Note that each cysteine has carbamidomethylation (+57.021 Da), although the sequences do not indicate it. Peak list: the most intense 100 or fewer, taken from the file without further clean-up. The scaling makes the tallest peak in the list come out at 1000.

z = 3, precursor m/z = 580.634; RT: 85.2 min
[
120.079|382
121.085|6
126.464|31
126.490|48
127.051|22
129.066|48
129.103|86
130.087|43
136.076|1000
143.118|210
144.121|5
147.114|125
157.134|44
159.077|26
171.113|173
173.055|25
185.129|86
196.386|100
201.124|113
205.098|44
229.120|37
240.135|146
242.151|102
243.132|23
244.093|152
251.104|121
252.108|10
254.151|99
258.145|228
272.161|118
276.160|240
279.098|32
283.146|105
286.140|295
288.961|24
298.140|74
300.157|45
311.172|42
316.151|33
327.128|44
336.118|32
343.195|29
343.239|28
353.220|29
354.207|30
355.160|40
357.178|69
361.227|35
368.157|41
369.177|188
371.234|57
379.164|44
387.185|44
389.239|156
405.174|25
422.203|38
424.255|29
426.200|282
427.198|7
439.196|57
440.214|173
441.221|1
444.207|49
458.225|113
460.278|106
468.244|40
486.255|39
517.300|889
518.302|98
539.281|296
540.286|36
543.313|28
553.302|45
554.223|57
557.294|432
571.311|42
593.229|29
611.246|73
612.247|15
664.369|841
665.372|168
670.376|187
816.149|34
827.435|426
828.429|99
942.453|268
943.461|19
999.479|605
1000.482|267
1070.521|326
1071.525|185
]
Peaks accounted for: 147.11: y1; 389.24: y3; 460.28: y4; 517.30: y5; 664.37: y6; 827.44: y7; 942.45: y8; 999.48: y9; 1070.52: y10; 171.11: b2; 286.14: b3; 486.26: b5; 557.29: b6; 670.38: b7; 129.10: y1-H2O; 130.09: y1-NH3; 371.23: y3-H2O; 468.24: b5-H2O; 539.28: b6-H2O; 143.12: a2; 258.15: a3; 129.07: int. AG; 157.13: int. AL-CO; 159.08: int. SA; 173.06: int. GD; 185.13: int. AL; 201.12: int. LS; 205.10: int. FG; 229.12: int. DL; 242.15: int. LAG; 243.13: int. IE; 244.09: int. AGD; 251.10: int. DY-CO; 254.15: int. LSA-H2O; 272.16: int. LSA; 279.10: int. DY; 298.14: int. DLS-H2O; 300.16: int. ADL; 316.15: int. DLS; 336.12: int. GDY; 357.18: int. LAGD; 387.19: int. ADLS; 439.20: int. YFGA; 120.08: imm(F); 136.08: imm(Y); 144.12: a2 isotope; 252.11: int. DY-CO isotope; 518.30: y5 isotope; 540.29: b6-H2O isotope; 665.37: y6 isotope; 943.46: y8 isotope; 1000.48: y9 isotope; 1071.53: y10 isotope
Proposed sequence: VADLSALAGDYFGAIEK (prob. 0.99)
Chemical formula: C79H122N18O26
Theoretical neutral mass: 1738.8778 Da
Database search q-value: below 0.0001
Protein: Vesicular-fusion protein SEC17 (SMACR_02395, A0A8S8ZJ07)
Organism: Sordaria macrospora

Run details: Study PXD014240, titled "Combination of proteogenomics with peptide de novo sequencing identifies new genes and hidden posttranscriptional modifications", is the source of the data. The sample material stems from Sordaria macrospora. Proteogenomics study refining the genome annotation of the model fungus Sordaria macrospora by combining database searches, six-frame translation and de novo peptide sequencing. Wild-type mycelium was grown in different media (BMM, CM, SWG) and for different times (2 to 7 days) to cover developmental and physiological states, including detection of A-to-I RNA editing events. Conditions of this sample: strain: R19027 (wild type); genotype: wild type; genome: PRJNA391581; material: mycelium; time: 7 days; medium: BMM liquid medium; method: trypsin digestion, pH 8. Enzyme: trypsin.